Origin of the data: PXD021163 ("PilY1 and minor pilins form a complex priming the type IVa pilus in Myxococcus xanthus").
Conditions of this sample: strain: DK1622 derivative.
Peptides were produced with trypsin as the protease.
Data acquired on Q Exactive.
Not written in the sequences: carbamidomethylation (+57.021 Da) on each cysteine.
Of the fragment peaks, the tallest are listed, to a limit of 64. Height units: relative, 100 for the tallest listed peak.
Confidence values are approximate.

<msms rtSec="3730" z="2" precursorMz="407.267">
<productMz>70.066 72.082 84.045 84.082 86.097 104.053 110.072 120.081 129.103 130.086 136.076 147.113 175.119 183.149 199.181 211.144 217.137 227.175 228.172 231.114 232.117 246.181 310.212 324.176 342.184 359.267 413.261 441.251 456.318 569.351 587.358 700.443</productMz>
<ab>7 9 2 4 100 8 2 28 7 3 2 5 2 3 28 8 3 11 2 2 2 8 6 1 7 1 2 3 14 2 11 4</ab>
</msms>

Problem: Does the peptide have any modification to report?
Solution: No modifications to list.

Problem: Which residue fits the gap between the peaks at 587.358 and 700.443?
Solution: Measured gap 113.085 versus residue mass 113.084: a match to leucine or isoleucine (L/I).

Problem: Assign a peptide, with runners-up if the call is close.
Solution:
- LLMPLVK (confidence 99%)

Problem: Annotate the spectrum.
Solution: 86.10: imm L/I, 199.18: a2, 456.32: y4, 227.18: b2, 587.36: y5, 72.08: imm V, 246.18: y2, 104.05: imm M, 211.14: internal PL, 129.10: y1-H2O, 70.07: imm P, 342.18: internal LMP, 310.21: internal PLV, 147.11: y1, 84.08: imm K-NH3, 700.44: y6, 183.15: internal PL-CO, 441.25: internal MPLV, 130.09: y1-NH3, 228.17: y2-H2O, 359.27: y3

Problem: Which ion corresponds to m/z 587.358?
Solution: What appears at m/z 587.358 is y5, namely the last 5 residues (MPLVK), charge 1+.